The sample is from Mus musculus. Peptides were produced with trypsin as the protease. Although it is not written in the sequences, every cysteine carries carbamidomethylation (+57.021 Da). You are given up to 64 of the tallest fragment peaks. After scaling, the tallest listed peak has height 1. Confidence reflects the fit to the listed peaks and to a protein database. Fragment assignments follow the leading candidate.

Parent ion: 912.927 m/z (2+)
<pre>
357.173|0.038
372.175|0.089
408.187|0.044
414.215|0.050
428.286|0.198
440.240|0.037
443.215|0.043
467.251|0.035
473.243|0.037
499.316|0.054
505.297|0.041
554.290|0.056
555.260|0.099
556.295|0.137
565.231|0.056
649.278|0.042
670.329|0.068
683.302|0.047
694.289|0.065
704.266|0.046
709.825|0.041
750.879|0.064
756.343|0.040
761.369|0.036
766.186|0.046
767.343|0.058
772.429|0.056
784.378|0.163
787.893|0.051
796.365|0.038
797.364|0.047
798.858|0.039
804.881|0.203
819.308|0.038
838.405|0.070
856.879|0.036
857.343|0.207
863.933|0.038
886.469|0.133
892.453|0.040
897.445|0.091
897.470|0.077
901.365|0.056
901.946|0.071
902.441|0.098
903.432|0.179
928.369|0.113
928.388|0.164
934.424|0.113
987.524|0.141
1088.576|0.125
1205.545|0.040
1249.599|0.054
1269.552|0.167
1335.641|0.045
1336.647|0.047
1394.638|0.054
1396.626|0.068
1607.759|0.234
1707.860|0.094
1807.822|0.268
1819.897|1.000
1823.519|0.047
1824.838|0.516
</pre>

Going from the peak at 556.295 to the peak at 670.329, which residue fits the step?
For a gap of 114.034, the match is asparagine (N), with residue mass 114.043.

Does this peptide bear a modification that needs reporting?
Yes - oxidation on M12.

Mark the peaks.
565.231 is y4+; 694.289 is y5+ +E; 857.343 is y6+ +Y; 928.388 is y7+ +A; 1269.552 is y10+ +NNI; 756.343 is y12++ +EI; 443.215 is b4+; 556.295 is b5+ +I; 670.329 is b6+ +N; 784.378 is b7+ +N; 897.470 is b8+ +I; 683.302 is y11-NH3++; 767.343 is b7-NH3+; 1824.838 is precursor+

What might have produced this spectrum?
IAEEINNIAYEM[Oxidation]ENR
Probability: 0.99